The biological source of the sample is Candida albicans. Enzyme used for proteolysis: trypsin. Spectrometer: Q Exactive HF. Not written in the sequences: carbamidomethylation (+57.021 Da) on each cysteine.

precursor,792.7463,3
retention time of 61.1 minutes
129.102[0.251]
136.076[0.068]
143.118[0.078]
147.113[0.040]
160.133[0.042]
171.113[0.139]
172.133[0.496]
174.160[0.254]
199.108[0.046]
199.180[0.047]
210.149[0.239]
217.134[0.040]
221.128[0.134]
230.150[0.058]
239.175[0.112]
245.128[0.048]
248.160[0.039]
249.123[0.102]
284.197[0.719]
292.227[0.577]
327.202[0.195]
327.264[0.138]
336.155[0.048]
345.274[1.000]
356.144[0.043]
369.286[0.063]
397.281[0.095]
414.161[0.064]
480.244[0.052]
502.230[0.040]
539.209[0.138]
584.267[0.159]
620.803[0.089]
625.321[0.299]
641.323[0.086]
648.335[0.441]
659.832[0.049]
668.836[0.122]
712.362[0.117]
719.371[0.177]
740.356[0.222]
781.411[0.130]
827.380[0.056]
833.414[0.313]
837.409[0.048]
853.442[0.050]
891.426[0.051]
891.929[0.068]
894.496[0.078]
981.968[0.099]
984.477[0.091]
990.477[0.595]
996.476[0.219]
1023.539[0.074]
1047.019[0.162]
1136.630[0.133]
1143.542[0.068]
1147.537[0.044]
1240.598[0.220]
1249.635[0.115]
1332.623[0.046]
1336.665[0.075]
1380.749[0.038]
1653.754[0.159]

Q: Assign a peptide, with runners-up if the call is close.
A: GLILPTKPSNDPFYNAPAGFEK
Certainty: secure

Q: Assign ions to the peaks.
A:
129.10: y1-H2O
136.08: immonium Y
143.12: a2
147.11: y1
171.11: b2
284.20: b3
327.20: int. PTK
369.29: a4
397.28: b4
414.16: int. PSND
480.24: y4
502.23: int. PAGFE
620.80: y11 2+
648.34: y6
719.37: y7
827.38: y15 2+
833.41: y8
891.43: y16 2+
891.93: y16 2+ iso1
981.97: y18-NH3 2+
990.48: y18 2+
996.48: y9
1047.02: y19 2+
1136.63: b11
1143.54: y10
1240.60: y11
1380.75: b13
1653.75: y15

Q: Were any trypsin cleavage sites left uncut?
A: Missed sites: 0.

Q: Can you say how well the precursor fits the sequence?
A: The calculated m/z is 792.7460, so the error is +0.4 ppm.